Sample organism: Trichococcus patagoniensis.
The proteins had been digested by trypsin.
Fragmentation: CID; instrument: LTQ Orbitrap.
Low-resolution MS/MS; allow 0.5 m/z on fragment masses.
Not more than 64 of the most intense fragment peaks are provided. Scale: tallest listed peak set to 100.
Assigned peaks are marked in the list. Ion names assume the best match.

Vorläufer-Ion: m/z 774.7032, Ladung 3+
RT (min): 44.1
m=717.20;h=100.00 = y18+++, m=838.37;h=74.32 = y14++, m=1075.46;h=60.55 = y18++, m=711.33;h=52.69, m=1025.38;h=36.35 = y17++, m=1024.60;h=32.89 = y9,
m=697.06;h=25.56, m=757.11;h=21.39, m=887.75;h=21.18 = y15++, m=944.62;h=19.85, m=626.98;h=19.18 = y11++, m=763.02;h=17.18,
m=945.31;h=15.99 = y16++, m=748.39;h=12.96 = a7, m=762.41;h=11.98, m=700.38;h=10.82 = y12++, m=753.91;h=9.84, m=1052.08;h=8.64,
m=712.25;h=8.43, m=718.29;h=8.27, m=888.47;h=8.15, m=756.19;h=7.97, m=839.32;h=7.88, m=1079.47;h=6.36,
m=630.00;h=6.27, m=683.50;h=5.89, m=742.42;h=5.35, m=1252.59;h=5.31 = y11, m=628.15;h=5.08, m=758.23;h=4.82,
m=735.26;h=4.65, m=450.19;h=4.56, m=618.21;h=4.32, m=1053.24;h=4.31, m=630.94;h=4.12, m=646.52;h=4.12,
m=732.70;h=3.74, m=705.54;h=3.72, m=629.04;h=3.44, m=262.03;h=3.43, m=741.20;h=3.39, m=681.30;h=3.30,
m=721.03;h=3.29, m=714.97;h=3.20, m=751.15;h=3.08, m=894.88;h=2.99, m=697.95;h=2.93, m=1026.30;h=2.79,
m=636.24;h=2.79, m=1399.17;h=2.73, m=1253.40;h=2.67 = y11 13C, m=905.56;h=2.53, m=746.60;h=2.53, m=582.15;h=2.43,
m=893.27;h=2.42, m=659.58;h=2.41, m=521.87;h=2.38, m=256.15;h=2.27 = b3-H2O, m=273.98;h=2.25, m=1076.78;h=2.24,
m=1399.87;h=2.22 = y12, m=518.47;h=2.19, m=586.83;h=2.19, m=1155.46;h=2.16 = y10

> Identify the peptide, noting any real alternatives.
TATC[Carbamidomethyl]NVEFFPMLC[Carbamidomethyl]GSAFKNK - 0.99

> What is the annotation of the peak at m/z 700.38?
The signal at m/z 700.38 corresponds to y12++, namely the last 12 residues (FPMLCGSAFKNK), charge 2+.

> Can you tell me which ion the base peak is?
m/z 717.20 represents y18+++, namely the last 18 residues (TCNVEFFPMLCGSAFKNK), charge 3+.